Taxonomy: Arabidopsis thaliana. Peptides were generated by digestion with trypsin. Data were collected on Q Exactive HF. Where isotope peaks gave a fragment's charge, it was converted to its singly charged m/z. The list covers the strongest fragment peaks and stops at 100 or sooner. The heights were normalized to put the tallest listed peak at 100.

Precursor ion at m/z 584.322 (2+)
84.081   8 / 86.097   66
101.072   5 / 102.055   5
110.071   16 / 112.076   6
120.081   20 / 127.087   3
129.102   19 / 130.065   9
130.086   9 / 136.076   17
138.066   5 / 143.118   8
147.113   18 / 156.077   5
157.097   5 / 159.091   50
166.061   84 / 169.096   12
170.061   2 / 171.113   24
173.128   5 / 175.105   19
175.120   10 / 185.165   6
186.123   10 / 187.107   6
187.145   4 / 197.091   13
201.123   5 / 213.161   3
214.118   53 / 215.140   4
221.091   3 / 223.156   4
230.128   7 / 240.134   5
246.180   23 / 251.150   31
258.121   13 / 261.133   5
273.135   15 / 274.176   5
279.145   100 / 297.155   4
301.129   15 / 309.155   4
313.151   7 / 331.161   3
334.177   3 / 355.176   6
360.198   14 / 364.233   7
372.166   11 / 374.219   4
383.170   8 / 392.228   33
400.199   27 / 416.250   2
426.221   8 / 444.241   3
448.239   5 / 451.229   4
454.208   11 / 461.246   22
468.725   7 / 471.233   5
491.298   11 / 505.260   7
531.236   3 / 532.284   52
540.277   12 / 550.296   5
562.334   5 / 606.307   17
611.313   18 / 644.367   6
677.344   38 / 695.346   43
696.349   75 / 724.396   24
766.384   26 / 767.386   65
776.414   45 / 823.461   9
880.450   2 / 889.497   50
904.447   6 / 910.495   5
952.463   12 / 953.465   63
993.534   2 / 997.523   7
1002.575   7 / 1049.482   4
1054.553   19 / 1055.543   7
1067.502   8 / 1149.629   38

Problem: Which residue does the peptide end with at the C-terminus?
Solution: Lysine (K).

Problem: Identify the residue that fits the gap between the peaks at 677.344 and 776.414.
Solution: gap=99.070; residue=valine (V); residue mass=99.068

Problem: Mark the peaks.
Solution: 84.081 -> imm. K-NH3; 86.097 -> imm. L/I; 110.071 -> imm. H; 129.102 -> y1-H2O; 130.086 -> y1-NH3; 138.066 -> a1; 147.113 -> y1; 166.061 -> b1; 246.180 -> y2; 251.150 -> a2; 261.133 -> b2-H2O; 279.145 -> b2; 364.233 -> a3; 374.219 -> b3-H2O; 392.228 -> b3; 448.239 -> y4; 491.298 -> b4; 505.260 -> y5; 562.334 -> b5; 606.307 -> y6; 677.344 -> y7; 776.414 -> y8; 889.497 -> y9; 904.447 -> b9-H2O; 1002.575 -> y10

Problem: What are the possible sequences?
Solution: [+27.9949]-HIIVATGSDVK
Assignment confidence: 85%
Other contenders: other, probability 15%

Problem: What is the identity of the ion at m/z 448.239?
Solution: m/z 448.239 corresponds to y4, i.e. the last 4 residues (SDVK), charge 1+.